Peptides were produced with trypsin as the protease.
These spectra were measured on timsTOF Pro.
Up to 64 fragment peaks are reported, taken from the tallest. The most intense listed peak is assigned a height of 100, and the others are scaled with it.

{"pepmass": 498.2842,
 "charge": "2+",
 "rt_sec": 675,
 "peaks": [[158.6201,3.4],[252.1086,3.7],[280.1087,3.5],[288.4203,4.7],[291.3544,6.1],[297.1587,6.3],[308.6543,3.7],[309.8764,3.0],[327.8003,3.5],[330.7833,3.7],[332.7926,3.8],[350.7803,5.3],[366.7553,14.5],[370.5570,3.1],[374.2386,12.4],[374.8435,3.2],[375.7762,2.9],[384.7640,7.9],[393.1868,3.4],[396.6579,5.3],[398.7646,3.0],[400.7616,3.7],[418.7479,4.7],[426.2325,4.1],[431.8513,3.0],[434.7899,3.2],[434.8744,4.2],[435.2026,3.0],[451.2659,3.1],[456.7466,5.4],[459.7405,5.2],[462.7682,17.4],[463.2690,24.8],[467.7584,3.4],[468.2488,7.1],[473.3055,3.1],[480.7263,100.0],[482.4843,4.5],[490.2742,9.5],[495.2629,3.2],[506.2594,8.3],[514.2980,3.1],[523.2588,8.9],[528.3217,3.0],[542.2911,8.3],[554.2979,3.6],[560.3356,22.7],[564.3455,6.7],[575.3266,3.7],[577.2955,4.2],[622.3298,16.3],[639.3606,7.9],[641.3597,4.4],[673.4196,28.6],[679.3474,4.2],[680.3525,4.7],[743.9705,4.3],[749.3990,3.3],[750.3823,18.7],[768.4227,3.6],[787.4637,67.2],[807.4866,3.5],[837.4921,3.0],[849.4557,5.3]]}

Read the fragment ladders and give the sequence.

The 2+ precursor ion, m/z 498.2842, has neutral mass 994.554 Da.

The y-ion series, read from the C-terminus, with a start of 19.018 (water plus a proton):
y? 374.2386: +355.2208 = an open gap
y? 473.3055: +99.0669 = V
y? 560.3356: +87.0301 = S
y? 673.4196: +113.0840 = L/I
y? 787.4637: +114.0441 = N
Remainder from the last y ion to MH+: 208.10 = a gap that fits A + H (order open)

b series | from N-terminus | start H+ (1.007):
b? 523.2588: +522.2515 = an open gap
b? 622.3298: +99.0710 = V
b? 750.3823: +128.0525 = Q
b? 849.4557: +99.0734 = V
Remainder from the last b ion to MH+ minus water: 128.09 = K

Sequence with mass gaps: [208.10]NLSVQVK. Read L as L or I.

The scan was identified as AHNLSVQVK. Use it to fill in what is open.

AH accounts for the 208.10 gap (calc. 208.096).
Calculated mass 994.556 Da; observed 994.554 Da.

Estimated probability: 0.99
Peak annotations: 787.4637 (y7+) | 673.4196 (y6+) | 560.3356 (y5+) | 750.3823 (b7+) | 462.7682 (y8++) | 622.3298 (b6+) | 374.2386 (y3+) | 523.2588 (b5+) | 849.4557 (b8+) | 495.2629 (a5+) | 473.3055 (y4+)